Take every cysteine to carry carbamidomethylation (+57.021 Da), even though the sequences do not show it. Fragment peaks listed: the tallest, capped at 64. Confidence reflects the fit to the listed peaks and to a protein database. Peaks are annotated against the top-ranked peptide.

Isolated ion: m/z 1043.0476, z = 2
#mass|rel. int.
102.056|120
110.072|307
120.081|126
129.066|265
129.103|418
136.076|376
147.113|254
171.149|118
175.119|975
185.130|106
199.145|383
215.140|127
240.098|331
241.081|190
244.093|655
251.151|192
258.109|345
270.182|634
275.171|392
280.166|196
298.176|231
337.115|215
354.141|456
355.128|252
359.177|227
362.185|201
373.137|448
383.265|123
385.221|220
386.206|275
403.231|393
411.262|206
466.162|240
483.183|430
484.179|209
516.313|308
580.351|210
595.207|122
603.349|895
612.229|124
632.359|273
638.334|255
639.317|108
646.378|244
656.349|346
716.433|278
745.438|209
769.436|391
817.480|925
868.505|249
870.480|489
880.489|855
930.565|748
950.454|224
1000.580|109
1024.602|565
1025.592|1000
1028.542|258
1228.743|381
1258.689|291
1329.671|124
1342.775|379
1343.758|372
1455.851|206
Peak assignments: 102.056 = a1, 129.103 = y1-H2O, 147.113 = y1, 240.098 = b2-H2O, 241.081 = b2-NH3, 258.109 = b2, 275.171 = y3, 354.141 = b3-H2O, 355.128 = b3-NH3, 373.137 = internal-NEE, 385.221 = y4-H2O, 386.206 = y4-NH3, 403.231 = y4, 483.183 = b4-H2O, 516.313 = y5, 603.349 = y6, 612.229 = b5-H2O, 716.433 = y7, 817.480 = y8, 930.565 = y9, 1342.775 = y13, 1455.851 = y14
Sequence: EQNEELNGQIITLSIQGAK
Match confidence: 0.99
Molecular formula: C88H149N25O33 | Theoretical neutral mass: 2084.0750 Da | Intensity explained: 39% | Protein: Rab11 family-interacting protein 3 (RAB11FIP3, O75154) | Position in protein: 679-697 | Organism: Homo sapiens

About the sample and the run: The sample was sourced from Homo sapiens. Sample conditions: material: kidney tissue; method: LC-MS/MS, Q Exactive HF. Cleaved with trypsin. Fragment ions were generated by HCD.